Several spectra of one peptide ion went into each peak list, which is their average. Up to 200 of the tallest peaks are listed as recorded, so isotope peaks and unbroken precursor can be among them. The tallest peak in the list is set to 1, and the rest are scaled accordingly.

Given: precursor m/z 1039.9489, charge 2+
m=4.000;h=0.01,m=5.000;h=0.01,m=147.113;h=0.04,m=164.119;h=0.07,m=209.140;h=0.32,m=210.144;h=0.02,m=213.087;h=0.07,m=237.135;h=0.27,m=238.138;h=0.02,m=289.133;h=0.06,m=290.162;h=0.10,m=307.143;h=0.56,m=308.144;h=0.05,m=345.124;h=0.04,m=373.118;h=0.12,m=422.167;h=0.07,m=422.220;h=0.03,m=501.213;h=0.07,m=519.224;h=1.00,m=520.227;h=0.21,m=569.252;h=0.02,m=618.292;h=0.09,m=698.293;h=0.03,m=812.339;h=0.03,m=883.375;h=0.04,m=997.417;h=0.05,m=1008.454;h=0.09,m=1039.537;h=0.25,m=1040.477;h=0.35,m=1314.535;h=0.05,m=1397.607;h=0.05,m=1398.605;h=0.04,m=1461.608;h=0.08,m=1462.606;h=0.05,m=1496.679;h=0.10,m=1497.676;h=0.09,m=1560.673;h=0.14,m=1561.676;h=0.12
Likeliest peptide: HVANM[+15.9949]ENANSTEFVPDC[+57.0215]K
Assignment confidence: 99%
Calculated monoisotopic mass: 2077.8833 Da | Matched intensity: 83% | Bonds covered: 12 of 17 | Protein match: CTP synthase (pyrG, P0A7E5) | Position in protein: 392-409 | Protein's organism: Escherichia coli | Stretches of unproven order: H1-V2, A3-M5, S10-E12
Fragment matches: {"147.113": "y_1", "307.143": "y_2", "422.167": "y_3", "519.224": "y_4", "618.292": "y_5", "237.135": "b_2", "569.252": "b_5", "698.293": "b_6", "812.339": "b_7", "883.375": "b_8", "997.417": "b_9", "1314.535": "b_12", "1461.608": "b_13", "1560.673": "b_14", "289.133": "y_2-H2O", "501.213": "y_4-H2O", "290.162": "b_3-H2O", "1397.607": "b_13-CH4SO", "1496.679": "b_14-CH4SO", "209.140": "a_2", "213.087": "int(PD)", "373.118": "int(PDC[+57.0215])", "210.144": "a_2 iso1", "238.138": "b_2 iso1", "308.144": "y_2 iso1", "520.227": "y_4 iso1", "1398.605": "b_13-CH4SO iso1", "1462.606": "b_13 iso1", "1497.676": "b_14-CH4SO iso1", "1561.676": "b_14 iso1"}

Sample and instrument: The sample derives from Escherichia coli. The experiment used HCD for fragmentation.